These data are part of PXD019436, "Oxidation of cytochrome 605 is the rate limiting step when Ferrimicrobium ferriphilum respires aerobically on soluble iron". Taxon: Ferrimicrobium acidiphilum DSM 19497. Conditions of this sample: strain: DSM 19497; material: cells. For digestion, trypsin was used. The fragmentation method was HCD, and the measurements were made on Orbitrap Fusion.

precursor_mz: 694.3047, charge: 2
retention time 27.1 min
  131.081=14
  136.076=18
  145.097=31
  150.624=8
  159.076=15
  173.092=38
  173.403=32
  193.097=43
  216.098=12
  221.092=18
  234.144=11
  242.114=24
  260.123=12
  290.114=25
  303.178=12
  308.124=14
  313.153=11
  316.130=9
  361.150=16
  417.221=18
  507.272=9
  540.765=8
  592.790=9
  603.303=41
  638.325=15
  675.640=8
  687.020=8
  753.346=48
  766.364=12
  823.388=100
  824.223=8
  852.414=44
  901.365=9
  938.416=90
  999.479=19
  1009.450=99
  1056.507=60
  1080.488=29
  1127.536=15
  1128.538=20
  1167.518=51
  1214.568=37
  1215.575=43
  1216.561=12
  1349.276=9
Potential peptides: {"GYSAADGYWNQR": "firm"}
Mods: none; Elemental formula: C61H82N18O20; Theoretical neutral mass: 1386.5953 Da; Error: -0.3 ppm; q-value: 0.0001; Source protein: Benzoate--CoA ligase (bclA, A0A0D8FXU4); Position in protein: 380-391; Order not fixed by the main ion series: G1-Y2, Q11-R12
Fragment annotation: 823.39 is y6, 1009.45 is y8, 938.42 is y7, 1167.52 is y10, 193.10 is a2, 603.30 is y4, 1080.49 is y9, 290.11 is b3-H2O, 221.09 is b2, 417.22 is y3, 136.08 is immonium Y, 361.15 is b4-H2O, 159.08 is internal-SA, 131.08 is internal-SA-CO, 308.12 is b3, 303.18 is y2, 766.36 is y5